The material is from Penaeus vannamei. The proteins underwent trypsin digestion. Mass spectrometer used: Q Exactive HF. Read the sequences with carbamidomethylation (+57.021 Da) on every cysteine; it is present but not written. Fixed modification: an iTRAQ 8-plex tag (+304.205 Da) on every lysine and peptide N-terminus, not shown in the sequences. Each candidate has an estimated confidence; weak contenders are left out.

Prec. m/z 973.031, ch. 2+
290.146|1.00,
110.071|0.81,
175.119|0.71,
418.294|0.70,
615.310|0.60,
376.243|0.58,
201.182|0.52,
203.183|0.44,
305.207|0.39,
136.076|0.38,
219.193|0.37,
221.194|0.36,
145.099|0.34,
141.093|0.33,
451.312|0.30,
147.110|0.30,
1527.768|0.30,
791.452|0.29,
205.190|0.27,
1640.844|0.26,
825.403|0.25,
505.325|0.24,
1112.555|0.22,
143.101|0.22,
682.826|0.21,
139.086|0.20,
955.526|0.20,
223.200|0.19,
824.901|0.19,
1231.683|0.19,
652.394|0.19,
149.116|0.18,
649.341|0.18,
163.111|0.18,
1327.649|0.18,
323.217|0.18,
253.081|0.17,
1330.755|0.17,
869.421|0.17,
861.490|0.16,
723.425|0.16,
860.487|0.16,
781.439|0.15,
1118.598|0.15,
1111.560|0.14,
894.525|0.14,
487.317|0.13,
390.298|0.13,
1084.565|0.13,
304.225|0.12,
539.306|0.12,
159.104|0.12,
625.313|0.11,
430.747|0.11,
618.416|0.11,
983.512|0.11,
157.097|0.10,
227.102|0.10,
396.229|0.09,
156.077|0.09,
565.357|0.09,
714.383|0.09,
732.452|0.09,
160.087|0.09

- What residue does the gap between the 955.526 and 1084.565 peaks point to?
  With a residue mass of 129.043, glutamate (E) matches the gap of 129.039.

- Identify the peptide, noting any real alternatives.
  1. LSINEEGALVPIDDR | 99%

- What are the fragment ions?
  175.119 = y1 | 290.146 = y2 | 615.310 = y5 | 714.383 = y6 | 955.526 = y9 | 1084.565 = y10 | 1327.649 = y12 | 1527.768 = y14 | 418.294 = b1 | 505.325 = b2 | 618.416 = b3 | 732.452 = b4 | 861.490 = b5 | 1118.598 = b8 | 1231.683 = b9 | 1330.755 = b10 | 487.317 = b2-H2O | 390.298 = a1
Probable co-eluting peptide: AYIEITTM[+15.9949]EDDGVLAIHANSK, charge 3, m/z 972.51; its peaks: 652.394 = b3 | 723.425 = y4 | 781.439 = b4 | 860.487 = y5 | 894.525 = b5